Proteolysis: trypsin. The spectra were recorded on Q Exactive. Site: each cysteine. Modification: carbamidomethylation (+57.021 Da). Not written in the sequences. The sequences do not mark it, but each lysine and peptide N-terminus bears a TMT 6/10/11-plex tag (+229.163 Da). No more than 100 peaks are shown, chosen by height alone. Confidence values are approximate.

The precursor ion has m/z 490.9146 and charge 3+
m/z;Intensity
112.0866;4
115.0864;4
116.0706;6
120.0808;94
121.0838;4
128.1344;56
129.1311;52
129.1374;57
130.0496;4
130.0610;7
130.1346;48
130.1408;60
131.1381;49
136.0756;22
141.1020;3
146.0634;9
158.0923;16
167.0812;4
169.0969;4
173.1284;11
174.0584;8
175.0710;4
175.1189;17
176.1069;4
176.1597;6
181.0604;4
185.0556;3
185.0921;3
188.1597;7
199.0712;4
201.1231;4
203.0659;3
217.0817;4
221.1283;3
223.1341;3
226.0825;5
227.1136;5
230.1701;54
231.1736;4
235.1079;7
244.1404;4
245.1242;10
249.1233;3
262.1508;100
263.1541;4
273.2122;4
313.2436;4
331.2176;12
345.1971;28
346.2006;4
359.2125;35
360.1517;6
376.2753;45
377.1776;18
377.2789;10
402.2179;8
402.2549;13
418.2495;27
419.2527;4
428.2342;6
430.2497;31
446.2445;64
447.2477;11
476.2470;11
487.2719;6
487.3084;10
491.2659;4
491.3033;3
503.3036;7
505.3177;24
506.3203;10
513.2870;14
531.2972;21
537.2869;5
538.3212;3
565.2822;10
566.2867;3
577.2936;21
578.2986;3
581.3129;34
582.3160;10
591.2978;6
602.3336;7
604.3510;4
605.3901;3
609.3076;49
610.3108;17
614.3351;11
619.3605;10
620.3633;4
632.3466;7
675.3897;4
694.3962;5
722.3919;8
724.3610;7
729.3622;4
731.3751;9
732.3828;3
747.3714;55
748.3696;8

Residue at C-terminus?
R (arginine).

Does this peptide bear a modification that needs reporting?
Negative.

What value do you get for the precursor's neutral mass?
1469.722 Da, calculated as (m/z − 1.00728) × 3.

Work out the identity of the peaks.
175.1189 [y1], 262.1508 [y2], 377.1776 [y3], 476.2470 [y4], 577.2936 [y5], 724.3610 [y6], 359.2125 [b1], 430.2497 [b2], 531.2972 [b3], 632.3466 [b4], 747.3714 [b5], 158.0923 [y1-17], 244.1404 [y2-18], 245.1242 [y2-17], 360.1517 [y3-17], 513.2870 [b3-18], 614.3351 [b4-18], 729.3622 [b5-18], 331.2176 [a1], 402.2549 [a2], 503.3036 [a3], 604.3510 [a4], 173.1284 [int(TV-28)], 175.0710 [int(DS-28)], 185.0556 [int(DS-18)], 199.0712 [int(TD-18)], 201.1231 [int(TV)], 203.0659 [int(DS)], 217.0817 [int(TD)], 221.1283 [int(FT-28)], 249.1233 [int(FT)], 112.0866 [immonium R-17], 120.0808 [immonium F], 230.1701 [intact tag], 128.1344 [tag reporter], 129.1311 [tag reporter], 129.1374 [tag reporter], 130.1346 [tag reporter], 130.1408 [tag reporter], 131.1381 [tag reporter], 121.0838 [immonium F iso1], 231.1736 [intact tag iso1], 263.1541 [y2 iso1], 578.2986 [y5 iso1], 748.3696 [b5 iso1]

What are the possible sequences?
{"EATTDFTVDSR": "99%"}

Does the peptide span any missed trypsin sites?
Missed sites: 0.

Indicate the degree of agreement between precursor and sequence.
The calculated m/z comes out at 490.9140, for an error of +1.3 ppm.

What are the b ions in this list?
b1, b2, b3, b4 and b5.